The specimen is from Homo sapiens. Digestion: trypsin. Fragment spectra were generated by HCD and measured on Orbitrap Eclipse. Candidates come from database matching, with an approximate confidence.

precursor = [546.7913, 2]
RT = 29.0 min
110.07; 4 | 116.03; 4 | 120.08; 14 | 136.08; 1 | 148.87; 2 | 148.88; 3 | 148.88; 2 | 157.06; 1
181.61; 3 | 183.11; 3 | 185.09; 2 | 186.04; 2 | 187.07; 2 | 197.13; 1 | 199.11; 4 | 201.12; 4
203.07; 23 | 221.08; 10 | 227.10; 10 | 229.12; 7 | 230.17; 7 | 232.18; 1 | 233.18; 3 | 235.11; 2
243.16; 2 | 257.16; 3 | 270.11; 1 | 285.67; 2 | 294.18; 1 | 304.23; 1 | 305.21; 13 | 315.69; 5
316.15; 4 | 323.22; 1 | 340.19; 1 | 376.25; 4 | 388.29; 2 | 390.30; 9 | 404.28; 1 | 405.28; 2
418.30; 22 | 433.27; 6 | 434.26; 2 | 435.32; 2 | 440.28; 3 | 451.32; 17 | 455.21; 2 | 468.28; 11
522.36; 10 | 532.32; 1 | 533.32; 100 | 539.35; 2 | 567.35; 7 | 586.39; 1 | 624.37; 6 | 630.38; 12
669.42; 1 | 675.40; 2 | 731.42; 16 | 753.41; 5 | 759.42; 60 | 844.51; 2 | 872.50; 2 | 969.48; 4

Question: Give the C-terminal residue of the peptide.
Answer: Serine, i.e. S.

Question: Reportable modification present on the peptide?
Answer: Yes, a TMTpro tag on the N-terminus.

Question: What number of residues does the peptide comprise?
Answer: Its length is 7 residues.

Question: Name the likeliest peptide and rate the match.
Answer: (tmtpro)-LDPELDS
How sure: highly likely, 85%

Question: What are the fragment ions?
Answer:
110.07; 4 n/a | 116.03; 4 n/a | 120.08; 14 n/a | 136.08; 1 n/a | 148.87; 2 n/a | 148.88; 3 n/a | 148.88; 2 n/a | 157.06; 1 n/a
181.61; 3 n/a | 183.11; 3 n/a | 185.09; 2 n/a | 186.04; 2 n/a | 187.07; 2 n/a | 197.13; 1 n/a | 199.11; 4 internal PE-CO | 201.12; 4 internal LD-CO
203.07; 23 y2-H2O | 221.08; 10 y2 | 227.10; 10 internal PE | 229.12; 7 internal LD | 230.17; 7 n/a | 232.18; 1 n/a | 233.18; 3 n/a | 235.11; 2 n/a
243.16; 2 n/a | 257.16; 3 n/a | 270.11; 1 n/a | 285.67; 2 n/a | 294.18; 1 n/a | 304.23; 1 n/a | 305.21; 13 whole tag | 315.69; 5 n/a
316.15; 4 y3-H2O | 323.22; 1 n/a | 340.19; 1 internal PEL | 376.25; 4 n/a | 388.29; 2 n/a | 390.30; 9 a1 | 404.28; 1 n/a | 405.28; 2 n/a
418.30; 22 b1 | 433.27; 6 n/a | 434.26; 2 n/a | 435.32; 2 n/a | 440.28; 3 n/a | 451.32; 17 n/a | 455.21; 2 internal DPEL | 468.28; 11 n/a
522.36; 10 n/a | 532.32; 1 n/a | 533.32; 100 b2 | 539.35; 2 n/a | 567.35; 7 n/a | 586.39; 1 n/a | 624.37; 6 n/a | 630.38; 12 b3
669.42; 1 n/a | 675.40; 2 n/a | 731.42; 16 a4 | 753.41; 5 n/a | 759.42; 60 b4 | 844.51; 2 a5 | 872.50; 2 b5 | 969.48; 4 n/a

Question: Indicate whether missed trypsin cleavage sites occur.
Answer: No site was missed.